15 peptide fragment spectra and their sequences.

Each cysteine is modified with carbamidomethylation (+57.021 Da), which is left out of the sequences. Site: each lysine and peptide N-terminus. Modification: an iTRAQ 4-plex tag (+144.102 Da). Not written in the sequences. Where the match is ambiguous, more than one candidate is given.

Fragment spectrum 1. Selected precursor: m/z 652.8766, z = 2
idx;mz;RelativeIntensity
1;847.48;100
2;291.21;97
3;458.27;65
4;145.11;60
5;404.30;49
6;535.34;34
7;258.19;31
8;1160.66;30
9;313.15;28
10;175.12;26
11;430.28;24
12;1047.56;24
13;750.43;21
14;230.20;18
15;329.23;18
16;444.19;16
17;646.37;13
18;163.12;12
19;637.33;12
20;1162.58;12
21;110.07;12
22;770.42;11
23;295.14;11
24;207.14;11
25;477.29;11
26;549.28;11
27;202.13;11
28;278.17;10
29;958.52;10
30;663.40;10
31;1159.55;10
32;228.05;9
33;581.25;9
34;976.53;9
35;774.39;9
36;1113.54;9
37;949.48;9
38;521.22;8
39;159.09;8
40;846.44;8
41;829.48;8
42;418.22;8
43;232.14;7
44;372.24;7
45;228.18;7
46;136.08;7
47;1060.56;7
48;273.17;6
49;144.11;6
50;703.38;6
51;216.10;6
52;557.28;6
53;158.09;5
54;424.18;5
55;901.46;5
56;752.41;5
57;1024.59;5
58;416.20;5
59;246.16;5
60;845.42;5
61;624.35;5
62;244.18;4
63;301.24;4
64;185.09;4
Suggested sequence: LAEPSQMLK
P(correct): 99%
Matched intensity: 68%; Backbone bonds with an ion: 8 of 8; Source protein: Catenin beta-1 (Ctnnb1, Q02248); Organism: Mus musculus
Matched peaks: 291.21 [y1], 404.30 [y2], 535.34 [y3], 663.40 [y4], 750.43 [y5], 847.48 [y6], 976.53 [y7], 1047.56 [y8], 258.19 [b1], 329.23 [b2], 458.27 [b3], 770.42 [b6], 901.46 [b7], 646.37 [y4-17], 829.48 [y6-18], 958.52 [y7-18], 624.35 [b5-18], 752.41 [b6-18], 230.20 [a1], 301.24 [a2], 430.28 [a3], 185.09 [PS internal], 216.10 [SQ internal], 295.14 [PSQ-18 internal], 313.15 [PSQ internal], 444.19 [PSQM internal], 557.28 [PSQML internal], 145.11 [intact tag]

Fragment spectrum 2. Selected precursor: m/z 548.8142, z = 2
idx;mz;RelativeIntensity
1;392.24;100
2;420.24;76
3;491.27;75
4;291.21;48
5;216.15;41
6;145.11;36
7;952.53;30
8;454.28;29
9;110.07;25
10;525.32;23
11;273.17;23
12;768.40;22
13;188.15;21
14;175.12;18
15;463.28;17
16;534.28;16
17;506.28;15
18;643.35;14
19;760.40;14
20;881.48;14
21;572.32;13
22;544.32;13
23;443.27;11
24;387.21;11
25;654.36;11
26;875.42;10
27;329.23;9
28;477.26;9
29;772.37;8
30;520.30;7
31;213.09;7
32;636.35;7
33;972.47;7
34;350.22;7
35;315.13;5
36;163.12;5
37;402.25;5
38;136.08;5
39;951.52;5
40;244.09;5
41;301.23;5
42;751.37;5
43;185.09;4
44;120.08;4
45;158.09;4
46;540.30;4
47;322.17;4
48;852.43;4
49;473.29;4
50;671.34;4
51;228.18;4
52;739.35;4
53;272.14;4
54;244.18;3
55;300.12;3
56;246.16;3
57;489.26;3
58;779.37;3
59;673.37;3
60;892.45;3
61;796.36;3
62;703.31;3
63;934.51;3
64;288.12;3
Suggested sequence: AINEAYK
P(correct): 99%
Matched intensity: 37%; Backbone bonds with an ion: 6 of 6
Matched peaks: 291.21 [y1], 454.28 [y2], 525.32 [y3], 654.36 [y4], 768.40 [y5], 881.48 [y6], 216.15 [b1], 329.23 [b2], 443.27 [b3], 572.32 [b4], 643.35 [b5], 636.35 [y4-18], 751.37 [y5-17], 188.15 [a1], 301.23 [a2], 544.32 [a4], 540.30 [p-17^2], 315.13 [NEA internal], 136.08 [Y immonium], 145.11 [intact tag]

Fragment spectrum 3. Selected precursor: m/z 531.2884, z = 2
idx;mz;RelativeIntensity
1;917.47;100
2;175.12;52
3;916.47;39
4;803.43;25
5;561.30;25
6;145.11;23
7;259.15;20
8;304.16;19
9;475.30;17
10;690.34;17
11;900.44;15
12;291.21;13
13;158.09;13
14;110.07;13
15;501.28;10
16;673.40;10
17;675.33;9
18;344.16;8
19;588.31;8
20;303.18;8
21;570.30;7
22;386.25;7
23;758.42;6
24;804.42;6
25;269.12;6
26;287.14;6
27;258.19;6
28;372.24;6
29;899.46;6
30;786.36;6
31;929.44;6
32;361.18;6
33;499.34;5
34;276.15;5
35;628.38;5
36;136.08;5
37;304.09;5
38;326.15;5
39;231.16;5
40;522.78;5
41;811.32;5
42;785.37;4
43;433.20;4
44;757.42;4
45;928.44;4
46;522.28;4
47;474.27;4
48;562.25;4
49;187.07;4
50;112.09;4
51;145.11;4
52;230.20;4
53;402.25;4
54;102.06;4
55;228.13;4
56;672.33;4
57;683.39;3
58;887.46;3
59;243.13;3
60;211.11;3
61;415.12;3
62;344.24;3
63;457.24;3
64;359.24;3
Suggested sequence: NLESLGER
P(correct): 99%
Matched intensity: 46%; Backbone bonds with an ion: 7 of 7
Matched peaks: 175.12 [y1], 304.16 [y2], 361.18 [y3], 474.27 [y4], 561.30 [y5], 690.34 [y6], 803.43 [y7], 259.15 [b1], 372.24 [b2], 501.28 [b3], 588.31 [b4], 758.42 [b6], 887.46 [b7], 158.09 [y1-17], 287.14 [y2-17], 344.16 [y3-17], 457.24 [y4-17], 672.33 [y6-18], 570.30 [b4-18], 683.39 [b5-18], 231.16 [a1], 344.24 [a2], 522.28 [p-18^2], 522.78 [p-17^2], 187.07 [GE internal], 243.13 [LE internal], 102.06 [E immonium], 112.09 [R-17 immonium], 145.11 [intact tag]

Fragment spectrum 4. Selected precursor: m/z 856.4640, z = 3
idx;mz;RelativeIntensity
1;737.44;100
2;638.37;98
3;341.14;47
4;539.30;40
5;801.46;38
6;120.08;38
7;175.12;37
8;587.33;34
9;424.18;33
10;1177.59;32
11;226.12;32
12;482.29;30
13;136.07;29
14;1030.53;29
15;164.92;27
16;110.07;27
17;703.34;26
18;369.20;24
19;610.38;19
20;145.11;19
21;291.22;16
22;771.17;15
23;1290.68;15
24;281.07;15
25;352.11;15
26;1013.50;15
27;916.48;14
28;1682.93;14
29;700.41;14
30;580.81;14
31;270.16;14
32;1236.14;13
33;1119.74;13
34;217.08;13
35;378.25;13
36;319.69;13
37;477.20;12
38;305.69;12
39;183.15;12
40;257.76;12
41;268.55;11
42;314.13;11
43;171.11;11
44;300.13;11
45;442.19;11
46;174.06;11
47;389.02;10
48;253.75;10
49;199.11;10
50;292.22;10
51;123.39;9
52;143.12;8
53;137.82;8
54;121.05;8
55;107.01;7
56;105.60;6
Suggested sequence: SHIGVVPQDTVLFNDTIANNIR
P(correct): 99%
Matched intensity: 67%; Backbone bonds with an ion: 13 of 21; Source protein: ATP-binding cassette sub-family B member 6 (Abcb6, Q9DC29); Organism: Mus musculus
Matched peaks: 175.12 [y1], 587.33 [y5], 700.41 [y6], 801.46 [y7], 916.48 [y8], 1030.53 [y9], 1177.59 [y10], 1290.68 [y11], 369.20 [b2], 482.29 [b3], 539.30 [b4], 270.16 [b4^2], 638.37 [b5], 319.69 [b5^2], 737.44 [b6], 1013.50 [y9-17], 580.81 [b10-18^2], 610.38 [a5], 143.12 [IG-28 internal], 171.11 [IG internal], 217.08 [DT internal], 226.12 [PQ internal], 300.13 [ANN internal], 341.14 [PQD internal], 442.19 [PQDT internal], 110.07 [H immonium], 120.08 [F immonium], 145.11 [intact tag]

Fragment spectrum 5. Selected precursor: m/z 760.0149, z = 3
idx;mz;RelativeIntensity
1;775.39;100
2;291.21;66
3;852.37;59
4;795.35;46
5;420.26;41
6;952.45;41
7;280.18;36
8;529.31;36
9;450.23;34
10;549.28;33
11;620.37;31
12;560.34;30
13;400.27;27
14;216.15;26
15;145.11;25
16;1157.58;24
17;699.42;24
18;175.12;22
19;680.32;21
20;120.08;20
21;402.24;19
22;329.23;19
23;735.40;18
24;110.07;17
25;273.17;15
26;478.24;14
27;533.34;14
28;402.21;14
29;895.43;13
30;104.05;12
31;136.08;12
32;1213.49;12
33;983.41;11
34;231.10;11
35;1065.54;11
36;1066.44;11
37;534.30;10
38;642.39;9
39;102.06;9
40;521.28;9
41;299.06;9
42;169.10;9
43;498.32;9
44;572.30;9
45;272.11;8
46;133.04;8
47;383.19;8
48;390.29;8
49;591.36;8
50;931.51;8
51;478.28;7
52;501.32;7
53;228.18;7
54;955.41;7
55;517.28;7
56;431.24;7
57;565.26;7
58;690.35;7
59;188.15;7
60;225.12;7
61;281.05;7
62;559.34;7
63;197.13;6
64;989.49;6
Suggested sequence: QEFMDGMTELGCDSIEK
P(correct): 99%
Matched intensity: 48%; Backbone bonds with an ion: 15 of 16
Matched peaks: 291.21 [y1], 420.26 [y2], 533.34 [y3], 620.37 [y4], 735.40 [y5], 895.43 [y6], 952.45 [y7], 1065.54 [y8], 273.17 [b1], 402.21 [b2], 549.28 [b3], 680.32 [b4], 795.35 [b5], 852.37 [b6], 983.41 [b7], 1213.49 [b9], 402.24 [y2-18], 1066.44 [b8-18], 521.28 [a3], 231.10 [TE internal], 102.06 [E immonium], 104.05 [M immonium], 120.08 [F immonium], 133.04 [C(cam) immonium], 145.11 [intact tag]

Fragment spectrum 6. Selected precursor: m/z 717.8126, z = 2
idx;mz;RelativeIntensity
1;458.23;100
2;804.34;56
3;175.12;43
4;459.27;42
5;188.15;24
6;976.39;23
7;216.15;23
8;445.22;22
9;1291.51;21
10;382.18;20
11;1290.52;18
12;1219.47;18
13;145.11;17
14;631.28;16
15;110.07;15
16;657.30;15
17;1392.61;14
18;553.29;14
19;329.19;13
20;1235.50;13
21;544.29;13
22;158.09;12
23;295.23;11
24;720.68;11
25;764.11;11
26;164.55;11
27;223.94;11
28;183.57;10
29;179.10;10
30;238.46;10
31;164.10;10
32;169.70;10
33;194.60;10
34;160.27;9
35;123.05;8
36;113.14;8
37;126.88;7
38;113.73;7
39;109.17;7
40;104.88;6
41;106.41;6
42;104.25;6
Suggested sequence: AAGDGDCGSTHSR
P(correct): 90%
Matched intensity: 37%; Backbone bonds with an ion: 4 of 12; Source protein: Triokinase/FMN cyclase (Tkfc, Q8VC30); Organism: Mus musculus
Matched peaks: 175.12 [y1], 804.34 [y7], 976.39 [y9], 1219.47 [y12], 216.15 [b1], 631.28 [b6], 158.09 [y1-17], 382.18 [y3-17], 188.15 [a1], 110.07 [H immonium], 145.11 [intact tag]

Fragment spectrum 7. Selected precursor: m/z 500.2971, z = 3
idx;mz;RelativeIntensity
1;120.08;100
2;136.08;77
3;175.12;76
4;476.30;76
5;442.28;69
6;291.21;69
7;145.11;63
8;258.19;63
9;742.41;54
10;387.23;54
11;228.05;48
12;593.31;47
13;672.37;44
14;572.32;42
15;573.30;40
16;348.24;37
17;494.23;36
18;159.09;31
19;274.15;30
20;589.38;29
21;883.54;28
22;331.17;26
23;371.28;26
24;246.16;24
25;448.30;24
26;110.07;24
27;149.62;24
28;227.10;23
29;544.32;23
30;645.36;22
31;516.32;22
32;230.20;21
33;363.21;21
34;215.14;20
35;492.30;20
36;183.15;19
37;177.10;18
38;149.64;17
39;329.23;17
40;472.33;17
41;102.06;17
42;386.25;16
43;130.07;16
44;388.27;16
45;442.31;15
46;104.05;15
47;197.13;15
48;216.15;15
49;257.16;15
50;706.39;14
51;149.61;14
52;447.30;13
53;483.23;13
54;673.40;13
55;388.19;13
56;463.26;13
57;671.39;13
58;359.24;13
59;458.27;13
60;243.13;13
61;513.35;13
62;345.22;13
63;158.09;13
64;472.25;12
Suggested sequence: FALIPAPELVER
P(correct): 99%
Matched intensity: 28%; Backbone bonds with an ion: 7 of 11; Source protein: Kelch-like protein 14 (Klhl14, Q69ZK5); Organism: Mus musculus
Matched peaks: 175.12 [y1], 516.32 [y4], 645.36 [y5], 742.41 [y6], 363.21 [b2], 476.30 [b3], 589.38 [b4], 158.09 [y1-17], 448.30 [a3], 102.06 [E immonium], 120.08 [F immonium], 145.11 [intact tag]

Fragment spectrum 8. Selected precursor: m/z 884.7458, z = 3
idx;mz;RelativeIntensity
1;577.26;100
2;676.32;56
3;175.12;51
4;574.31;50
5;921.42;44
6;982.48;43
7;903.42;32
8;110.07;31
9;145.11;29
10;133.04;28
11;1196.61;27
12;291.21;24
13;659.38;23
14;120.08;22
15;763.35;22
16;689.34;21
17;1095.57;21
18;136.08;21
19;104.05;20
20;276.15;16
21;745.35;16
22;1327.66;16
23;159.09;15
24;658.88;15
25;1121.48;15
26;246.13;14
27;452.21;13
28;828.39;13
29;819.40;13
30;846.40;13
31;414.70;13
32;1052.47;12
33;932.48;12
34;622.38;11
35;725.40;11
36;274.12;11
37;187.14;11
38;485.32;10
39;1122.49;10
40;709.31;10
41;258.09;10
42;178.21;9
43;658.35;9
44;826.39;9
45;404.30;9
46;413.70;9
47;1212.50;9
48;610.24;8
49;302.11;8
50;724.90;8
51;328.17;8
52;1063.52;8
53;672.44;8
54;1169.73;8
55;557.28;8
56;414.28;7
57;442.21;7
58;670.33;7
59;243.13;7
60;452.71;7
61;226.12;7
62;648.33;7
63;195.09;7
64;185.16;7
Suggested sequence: MWDVSTGMCLMTLVGHDNWVR
P(correct): 99%
Matched intensity: 66%; Backbone bonds with an ion: 16 of 20; Source protein: Platelet-activating factor acetylhydrolase IB subunit beta (Pafah1b1, P63005); Organism: Mus musculus
Matched peaks: 175.12 [y1], 574.31 [y4], 689.34 [y5], 826.39 [y6], 413.70 [y6^2], 442.21 [y7^2], 982.48 [y8], 1095.57 [y9], 1196.61 [y10], 1327.66 [y11], 276.15 [b1], 577.26 [b3], 676.32 [b4], 763.35 [b5], 921.42 [b7], 1052.47 [b8], 1212.50 [b9], 557.28 [y4-17], 745.35 [b5-18], 846.40 [b6-18], 903.42 [b7-18], 195.09 [GH internal], 246.13 [CL-28 internal], 274.12 [CL internal], 302.11 [WD internal], 104.05 [M immonium], 110.07 [H immonium], 133.04 [C(cam) immonium], 159.09 [W immonium], 145.11 [intact tag]

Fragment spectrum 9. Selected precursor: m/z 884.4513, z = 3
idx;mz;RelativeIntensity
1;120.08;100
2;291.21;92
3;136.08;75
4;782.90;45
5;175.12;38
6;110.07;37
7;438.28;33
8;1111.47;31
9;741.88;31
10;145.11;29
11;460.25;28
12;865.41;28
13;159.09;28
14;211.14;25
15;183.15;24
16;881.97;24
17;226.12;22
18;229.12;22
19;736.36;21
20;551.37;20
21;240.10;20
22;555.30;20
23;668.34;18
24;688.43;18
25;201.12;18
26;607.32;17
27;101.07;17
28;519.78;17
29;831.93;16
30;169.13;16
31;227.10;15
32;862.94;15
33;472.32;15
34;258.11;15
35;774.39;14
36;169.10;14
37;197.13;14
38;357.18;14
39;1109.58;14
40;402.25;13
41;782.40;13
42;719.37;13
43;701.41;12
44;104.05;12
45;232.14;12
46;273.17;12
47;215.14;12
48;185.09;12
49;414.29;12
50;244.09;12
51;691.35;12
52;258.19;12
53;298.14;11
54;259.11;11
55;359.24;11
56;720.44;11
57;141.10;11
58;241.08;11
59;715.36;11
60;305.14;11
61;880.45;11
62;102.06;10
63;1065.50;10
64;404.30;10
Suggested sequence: SVEFEEMDILDQAALQHLFK
P(correct): 90%
Matched intensity: 40%; Backbone bonds with an ion: 11 of 19; Source protein: UDP-glucose 4-epimerase (Gale, Q8R059); Organism: Mus musculus
Matched peaks: 291.21 [y1], 438.28 [y2], 551.37 [y3], 688.43 [y4], 774.39 [y18^3], 232.14 [b1], 460.25 [b3], 607.32 [b4], 736.36 [b5], 865.41 [b6], 1111.47 [b8], 357.18 [LDQ internal], 101.07 [Q immonium], 102.06 [E immonium], 104.05 [M immonium], 110.07 [H immonium], 120.08 [F immonium], 145.11 [intact tag]

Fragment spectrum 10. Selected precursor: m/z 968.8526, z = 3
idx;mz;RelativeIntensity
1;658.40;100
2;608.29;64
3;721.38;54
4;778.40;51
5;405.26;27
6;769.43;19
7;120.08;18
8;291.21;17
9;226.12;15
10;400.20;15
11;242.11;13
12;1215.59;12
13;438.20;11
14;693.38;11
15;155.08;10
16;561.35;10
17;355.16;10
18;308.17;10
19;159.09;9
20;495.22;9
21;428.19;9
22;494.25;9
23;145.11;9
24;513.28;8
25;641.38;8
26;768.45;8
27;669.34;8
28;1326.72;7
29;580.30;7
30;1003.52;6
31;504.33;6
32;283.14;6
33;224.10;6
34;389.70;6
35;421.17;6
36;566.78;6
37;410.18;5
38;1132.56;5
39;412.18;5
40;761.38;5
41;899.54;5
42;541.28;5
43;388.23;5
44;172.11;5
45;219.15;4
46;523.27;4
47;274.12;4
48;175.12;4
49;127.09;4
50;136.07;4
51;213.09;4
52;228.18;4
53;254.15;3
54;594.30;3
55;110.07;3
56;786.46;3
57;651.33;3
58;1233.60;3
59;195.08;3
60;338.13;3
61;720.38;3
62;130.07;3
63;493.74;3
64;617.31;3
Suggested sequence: YWNIGPQETVFVPGSWLQPGVNK
P(correct): 90%
Matched intensity: 82%; Backbone bonds with an ion: 16 of 22; Source protein: Beta-galactosidase (Gm1110, Q0Q237); Organism: Mus musculus
Matched peaks: 291.21 [y1], 405.26 [y2], 504.33 [y3], 561.35 [y4], 658.40 [y5], 786.46 [y6], 899.54 [y7], 1326.72 [y11], 308.17 [b1], 494.25 [b2], 608.29 [b3], 721.38 [b4], 778.40 [b5], 1003.52 [b7], 1132.56 [b8], 1233.60 [b9], 388.23 [y2-17], 641.38 [y5-17], 769.43 [y6-17], 761.38 [b5-17], 1215.59 [b9-18], 580.30 [a3], 693.38 [a4], 127.09 [GP-28 internal], 155.08 [GP internal], 224.10 [PGS-18 internal], 226.12 [PQ internal], 242.11 [PGS internal], 254.15 [VPG internal], 274.12 [SW internal], 283.14 [GPQ internal], 355.16 [PQE internal], 412.18 [GPQE internal], 428.19 [PGSW internal], 541.28 [PGSWL internal], 669.34 [PGSWLQ internal], 120.08 [F immonium], 136.07 [Y immonium], 159.09 [W immonium], 145.11 [intact tag]

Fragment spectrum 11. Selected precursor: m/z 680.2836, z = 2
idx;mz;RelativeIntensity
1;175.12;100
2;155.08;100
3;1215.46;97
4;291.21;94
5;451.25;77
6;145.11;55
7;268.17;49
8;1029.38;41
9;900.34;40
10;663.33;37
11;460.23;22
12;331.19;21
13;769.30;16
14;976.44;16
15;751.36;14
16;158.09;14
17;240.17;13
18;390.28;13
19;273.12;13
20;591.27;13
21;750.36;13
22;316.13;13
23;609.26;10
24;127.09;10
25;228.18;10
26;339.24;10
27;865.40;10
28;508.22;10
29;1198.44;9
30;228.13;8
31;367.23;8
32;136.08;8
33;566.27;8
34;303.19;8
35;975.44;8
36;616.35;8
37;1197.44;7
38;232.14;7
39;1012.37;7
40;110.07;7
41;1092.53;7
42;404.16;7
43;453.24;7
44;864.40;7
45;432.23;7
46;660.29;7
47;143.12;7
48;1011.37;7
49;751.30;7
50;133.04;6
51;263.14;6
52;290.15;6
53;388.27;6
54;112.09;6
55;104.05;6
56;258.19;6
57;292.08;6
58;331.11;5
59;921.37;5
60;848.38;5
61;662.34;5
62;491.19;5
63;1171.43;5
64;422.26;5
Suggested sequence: WEMCTSMDR
P(correct): 99%
Matched intensity: 37%; Backbone bonds with an ion: 7 of 8; Source protein: Tissue alpha-L-fucosidase (Fuca1, Q99LJ1); Organism: Mus musculus
Matched peaks: 175.12 [y1], 290.15 [y2], 508.22 [y4], 609.26 [y5], 769.30 [y6], 900.34 [y7], 1029.38 [y8], 331.19 [b1], 460.23 [b2], 591.27 [b3], 751.30 [b4], 158.09 [y1-17], 273.12 [y2-17], 404.16 [y3-17], 491.19 [y4-17], 1011.37 [y8-18], 921.37 [b6-18], 303.19 [a1], 432.23 [a2], 104.05 [M immonium], 112.09 [R-17 immonium], 133.04 [C(cam) immonium], 145.11 [intact tag], 1012.37 [y8-18+i]

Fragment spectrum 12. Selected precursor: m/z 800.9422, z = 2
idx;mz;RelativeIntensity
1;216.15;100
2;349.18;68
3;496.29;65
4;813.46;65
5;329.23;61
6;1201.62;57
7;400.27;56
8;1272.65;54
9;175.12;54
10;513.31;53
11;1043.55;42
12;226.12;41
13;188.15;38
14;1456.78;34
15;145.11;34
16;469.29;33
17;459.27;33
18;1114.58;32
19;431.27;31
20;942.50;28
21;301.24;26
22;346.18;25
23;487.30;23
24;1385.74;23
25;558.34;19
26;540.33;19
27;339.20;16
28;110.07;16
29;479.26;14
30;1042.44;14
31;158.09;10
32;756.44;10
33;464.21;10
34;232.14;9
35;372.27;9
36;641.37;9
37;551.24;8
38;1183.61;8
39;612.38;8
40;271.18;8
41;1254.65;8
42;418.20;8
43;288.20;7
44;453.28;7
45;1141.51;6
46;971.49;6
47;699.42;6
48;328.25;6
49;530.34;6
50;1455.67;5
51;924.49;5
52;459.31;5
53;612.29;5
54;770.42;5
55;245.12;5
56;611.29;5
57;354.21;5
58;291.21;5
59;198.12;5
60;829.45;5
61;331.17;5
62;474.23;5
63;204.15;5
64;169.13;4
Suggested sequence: AIASATEGGSVPQIR
P(correct): 99%
Matched intensity: 75%; Backbone bonds with an ion: 13 of 14; Source protein: Apoptosis-inducing factor 1, mitochondrial (Aifm1, Q9Z0X1); Organism: Mus musculus
Matched peaks: 175.12 [y1], 288.20 [y2], 513.31 [y4], 612.38 [y5], 699.42 [y6], 756.44 [y7], 813.46 [y8], 942.50 [y9], 1043.55 [y10], 1114.58 [y11], 1201.62 [y12], 1272.65 [y13], 1385.74 [y14], 216.15 [b1], 329.23 [b2], 400.27 [b3], 487.30 [b4], 558.34 [b5], 158.09 [y1-17], 271.18 [y2-17], 496.29 [y4-17], 924.49 [y9-18], 1183.61 [y12-18], 1254.65 [y13-18], 469.29 [b4-18], 540.33 [b5-18], 641.37 [b6-18], 770.42 [b7-18], 971.49 [b10-18], 188.15 [a1], 301.24 [a2], 372.27 [a3], 459.31 [a4], 530.34 [a5], 198.12 [PQ-28 internal], 226.12 [PQ internal], 339.20 [PQI internal], 145.11 [intact tag]

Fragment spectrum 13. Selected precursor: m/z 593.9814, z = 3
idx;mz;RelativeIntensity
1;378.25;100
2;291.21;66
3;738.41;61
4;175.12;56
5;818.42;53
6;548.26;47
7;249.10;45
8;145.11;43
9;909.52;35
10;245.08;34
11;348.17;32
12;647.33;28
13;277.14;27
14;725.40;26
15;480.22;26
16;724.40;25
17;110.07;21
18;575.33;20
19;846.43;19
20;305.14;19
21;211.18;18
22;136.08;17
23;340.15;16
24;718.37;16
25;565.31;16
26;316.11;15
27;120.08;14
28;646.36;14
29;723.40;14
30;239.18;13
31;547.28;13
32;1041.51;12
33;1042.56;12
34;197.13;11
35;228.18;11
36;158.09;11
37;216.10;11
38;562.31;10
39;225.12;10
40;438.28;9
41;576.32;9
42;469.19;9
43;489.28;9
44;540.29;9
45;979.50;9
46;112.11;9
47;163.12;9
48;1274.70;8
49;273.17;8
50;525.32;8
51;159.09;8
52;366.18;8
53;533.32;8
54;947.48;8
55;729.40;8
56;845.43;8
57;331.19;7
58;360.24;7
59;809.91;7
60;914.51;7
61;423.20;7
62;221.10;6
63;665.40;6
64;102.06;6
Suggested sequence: CPSPERPFLYTLR
P(correct): 99%
Matched intensity: 27%; Backbone bonds with an ion: 6 of 12; Source protein: Phospholipase B1, membrane-associated (Plb1, Q3TTY0); Organism: Mus musculus
Matched peaks: 175.12 [y1], 665.40 [y5], 909.52 [y7], 533.32 [y8^2], 646.36 [y10^2], 738.41 [y12^2], 305.14 [b1], 158.09 [y1-17], 1274.70 [y10-17], 729.40 [y12-18^2], 277.14 [a1], 102.06 [E immonium], 120.08 [F immonium], 136.08 [Y immonium], 145.11 [intact tag]

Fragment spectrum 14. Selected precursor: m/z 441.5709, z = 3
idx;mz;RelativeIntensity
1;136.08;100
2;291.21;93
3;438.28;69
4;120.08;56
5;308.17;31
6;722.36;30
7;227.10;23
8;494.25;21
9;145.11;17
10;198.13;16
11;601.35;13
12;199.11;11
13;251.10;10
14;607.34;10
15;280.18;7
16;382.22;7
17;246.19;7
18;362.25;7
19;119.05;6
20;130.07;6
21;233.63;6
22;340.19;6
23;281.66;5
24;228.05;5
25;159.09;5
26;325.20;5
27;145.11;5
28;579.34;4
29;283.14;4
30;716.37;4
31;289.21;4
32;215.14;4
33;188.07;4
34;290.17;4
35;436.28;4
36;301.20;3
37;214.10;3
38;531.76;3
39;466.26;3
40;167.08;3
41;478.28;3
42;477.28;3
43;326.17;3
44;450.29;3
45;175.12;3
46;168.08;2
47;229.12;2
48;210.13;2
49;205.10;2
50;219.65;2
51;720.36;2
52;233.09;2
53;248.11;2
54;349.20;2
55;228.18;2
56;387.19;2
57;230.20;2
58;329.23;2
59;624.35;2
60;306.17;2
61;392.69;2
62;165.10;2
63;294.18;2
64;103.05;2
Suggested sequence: YWLDYFK
P(correct): 99%
Matched intensity: 69%; Backbone bonds with an ion: 6 of 6; Source protein: Neutral cholesterol ester hydrolase 1 (Nceh1, Q8BLF1); Organism: Mus musculus
Matched peaks: 291.21 [y1], 438.28 [y2], 219.65 [y2^2], 601.35 [y3], 716.37 [y4], 308.17 [b1], 494.25 [b2], 607.34 [b3], 722.36 [b4], 280.18 [a1], 466.26 [a2], 579.34 [a3], 229.12 [LD internal], 120.08 [F immonium], 136.08 [Y immonium], 159.09 [W immonium], 145.11 [intact tag]

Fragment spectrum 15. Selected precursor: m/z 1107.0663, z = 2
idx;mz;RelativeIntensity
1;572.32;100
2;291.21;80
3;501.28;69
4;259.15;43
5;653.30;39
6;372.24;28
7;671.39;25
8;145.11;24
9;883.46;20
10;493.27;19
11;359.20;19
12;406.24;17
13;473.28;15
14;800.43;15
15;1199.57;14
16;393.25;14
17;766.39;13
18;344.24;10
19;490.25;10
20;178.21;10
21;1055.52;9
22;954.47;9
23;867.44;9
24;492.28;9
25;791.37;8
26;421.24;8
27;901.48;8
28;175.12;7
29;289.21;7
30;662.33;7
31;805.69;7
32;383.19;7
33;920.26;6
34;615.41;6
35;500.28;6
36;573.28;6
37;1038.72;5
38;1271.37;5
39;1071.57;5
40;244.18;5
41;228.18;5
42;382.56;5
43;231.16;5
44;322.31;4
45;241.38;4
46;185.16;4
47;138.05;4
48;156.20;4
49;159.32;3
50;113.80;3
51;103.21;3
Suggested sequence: NLEAVETLGSTSTICSDK
P(correct): 99%
Matched intensity: 75%; Backbone bonds with an ion: 17 of 17
Matched peaks: 291.21 [y1], 406.24 [y2], 493.27 [y3], 653.30 [y4], 766.39 [y5], 867.44 [y6], 954.47 [y7], 1055.52 [y8], 1199.57 [y10], 259.15 [b1], 372.24 [b2], 501.28 [b3], 572.32 [b4], 671.39 [b5], 800.43 [b6], 901.48 [b7], 1071.57 [b9], 883.46 [b7-18], 231.16 [a1], 344.24 [a2], 473.28 [a3], 145.11 [intact tag]

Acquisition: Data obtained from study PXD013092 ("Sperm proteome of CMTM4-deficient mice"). The origin of the sample is Mus musculus. Sample conditions: material: sperm; itraq mix: Cmtm4 knockout and wild type. Proteolysis was carried out with trypsin. The instrument used was Q Exactive.